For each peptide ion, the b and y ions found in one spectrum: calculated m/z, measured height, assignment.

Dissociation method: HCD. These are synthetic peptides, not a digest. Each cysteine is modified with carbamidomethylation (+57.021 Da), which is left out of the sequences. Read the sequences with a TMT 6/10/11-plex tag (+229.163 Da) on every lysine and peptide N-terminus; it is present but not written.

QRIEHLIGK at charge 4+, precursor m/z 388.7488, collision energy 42
257.669 270 b2^2
314.211 60 b3^2
330.236 10 y4^2
358.229 70 b1
376.276 230 y1
378.732 999 b4^2
433.297 649 y2
447.261 330 b5^2
503.803 10 b6^2
514.330 50 b2
546.381 200 y3
627.414 20 b3
756.457 170 b4
893.515 50 b5

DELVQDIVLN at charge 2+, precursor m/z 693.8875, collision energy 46
133.061 160 y1
246.145 60 y2
345.197 130 b1
474.240 589 b2
587.324 899 b3
686.392 500 b4
814.451 130 b5
929.478 999 b6
1042.578 30 y9

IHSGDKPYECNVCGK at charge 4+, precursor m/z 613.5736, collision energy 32
240.660 10 b2^2
284.176 10 b3^2
297.168 140 y3^2
312.687 10 b4^2
343.254 40 b1
346.702 30 y4^2
366.222 60 b6^3
370.200 50 b5^2
376.276 80 y1
398.573 50 b7^3
433.297 569 y2
452.927 70 b8^3
480.313 60 b2
495.942 220 b9^3
548.829 490 b6^2
549.285 160 b10^3
567.345 10 b3
587.299 430 b11^3
593.328 999 y3
597.356 50 b7^2
620.322 210 b12^3
678.887 110 b8^2
692.396 110 y4
739.394 80 b5
743.409 250 b9^2
806.439 30 y5
823.424 110 b10^2
880.446 440 b11^2
929.980 110 b12^2
966.470 10 y6

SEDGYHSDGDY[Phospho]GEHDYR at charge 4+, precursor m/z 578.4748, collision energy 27
175.119 70 y1
295.638 140 y4^2
338.182 609 y2
459.711 350 b6^2
503.227 150 b7^2
510.185 500 y7^2
510.848 350 y12^3
560.741 170 b8^2
561.272 400 b3
584.209 509 y14^3
596.209 300 y9^2
620.230 150 b14^3
622.551 90 y15^3
646.765 470 b10^2
653.722 150 y10^2
658.572 999 b15^3
697.238 619 y11^2
781.357 300 b5
796.791 80 b12^2
861.312 170 b13^2

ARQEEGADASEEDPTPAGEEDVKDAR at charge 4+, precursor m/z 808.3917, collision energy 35
175.119 100 y1
181.095 30 y3^2
229.158 20 b2^2
246.156 829 y2
293.187 10 b3^2
301.207 20 b1
357.708 60 b4^2
361.183 30 y3
409.258 140 y5^2
422.230 90 b5^2
450.740 50 b6^2
457.308 30 b2
466.772 40 y6^2
472.582 30 y11^3
486.259 60 b7^2
531.293 60 y7^2
543.773 999 b8^2
579.291 200 b9^2
622.807 180 b10^2
624.325 100 y9^2
659.844 90 y10^2
687.328 250 b11^2
708.370 679 y11^2
714.410 30 b4
718.441 20 y4
751.850 180 b12^2
758.894 90 y12^2
807.420 519 y13^2
809.363 919 b13^2
817.509 80 y5
843.452 40 b5
857.890 40 b14^2
864.934 50 y14^2
900.474 30 b6
908.413 50 b15^2
971.511 30 b7
993.976 10 y16^2
995.804 20 b24^3
1019.483 20 b25^3
1037.492 20 y17^2
1061.579 40 y7
1073.011 40 y18^2
1085.490 20 b19^2
1086.538 200 b8
1157.575 40 b9
1190.621 30 y8
1207.525 10 b21^2
1244.607 40 b10
1247.643 90 y9
1318.680 60 y10
1373.649 40 b11
1415.733 210 y11
1502.692 30 b12
1516.781 20 y12
1613.833 20 y13
1617.719 120 b13
1815.819 10 b15

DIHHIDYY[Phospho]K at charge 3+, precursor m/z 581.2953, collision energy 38
298.174 50 b3^2
345.197 270 b1
366.703 759 b4^2
376.276 180 y1
391.688 70 y3^2
423.245 100 b5^2
449.201 10 y4^2
458.281 320 b2
480.759 320 b6^2
505.743 10 y5^2
562.290 30 b7^2
574.273 120 y6^2
595.340 999 b3
619.305 120 y2
642.802 10 y7^2
683.805 10 b8^2
699.344 20 y8^2
732.399 70 b4
782.369 210 y3
897.396 300 y4
1010.480 90 y5

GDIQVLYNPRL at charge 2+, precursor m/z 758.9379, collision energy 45
287.192 90 b1
288.203 30 y2
385.256 200 y3
402.219 889 b2
499.299 40 y4
515.303 320 b3
643.361 999 b4
662.362 90 y5
742.430 480 b5
775.446 40 y6
855.514 190 b6
874.515 40 y7
1002.573 130 y8
1018.577 20 b7
1115.657 90 y9
1132.620 10 b8

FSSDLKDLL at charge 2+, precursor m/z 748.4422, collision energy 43
245.186 20 y2
377.239 390 b1
464.271 190 b2
473.295 60 y6^2
551.303 90 b3
568.839 100 b6^2
626.353 749 b7^2
666.330 999 b4
682.895 50 b8^2
717.471 190 y4
779.414 180 b5
830.555 230 y5
945.582 40 y6
1032.614 40 y7
1119.646 110 y8